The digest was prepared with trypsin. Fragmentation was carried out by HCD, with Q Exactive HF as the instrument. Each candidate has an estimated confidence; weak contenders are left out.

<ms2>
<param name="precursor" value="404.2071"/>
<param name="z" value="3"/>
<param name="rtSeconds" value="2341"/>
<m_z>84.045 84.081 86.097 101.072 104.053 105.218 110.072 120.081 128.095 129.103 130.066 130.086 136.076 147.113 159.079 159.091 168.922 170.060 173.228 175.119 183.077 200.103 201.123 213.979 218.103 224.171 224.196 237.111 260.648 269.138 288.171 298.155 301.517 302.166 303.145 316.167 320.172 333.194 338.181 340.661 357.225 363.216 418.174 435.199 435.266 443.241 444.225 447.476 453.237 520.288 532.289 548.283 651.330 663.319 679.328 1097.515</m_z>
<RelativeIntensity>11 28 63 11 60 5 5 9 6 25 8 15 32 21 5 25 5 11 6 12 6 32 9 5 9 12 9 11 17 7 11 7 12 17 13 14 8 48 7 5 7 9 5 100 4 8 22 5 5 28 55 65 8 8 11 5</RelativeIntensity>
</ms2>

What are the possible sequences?
YRDLMAQWK, confident

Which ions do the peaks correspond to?
435.199 [b3], 548.283 [b4], 86.097 [imm(L/I)], 104.053 [imm(M)], 532.289 [y4], 333.194 [y2], 136.076 [imm(Y)], 200.103 [int. AQ], 520.288 [a4], 84.081 [imm(K-NH3)], 129.103 [y1-H2O], 159.091 [imm(W)], 444.225 [y3-NH3], 147.113 [y1], 130.086 [y1-NH3], 316.167 [y2-NH3], 303.145 [b2-NH3], 679.328 [b5], 101.072 [imm(Q)], 84.045 [imm(Q-NH3)], 218.103 [b3^2], 320.172 [b2], 651.330 [a5], 443.241 [y3-H2O], 418.174 [b3-NH3]

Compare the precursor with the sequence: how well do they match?
Calc. m/z 404.2061, error +2.5 ppm.

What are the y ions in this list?
y1, y2 and y4.

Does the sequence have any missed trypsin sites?
The missed-cleavage count is 1, with no cut after R2.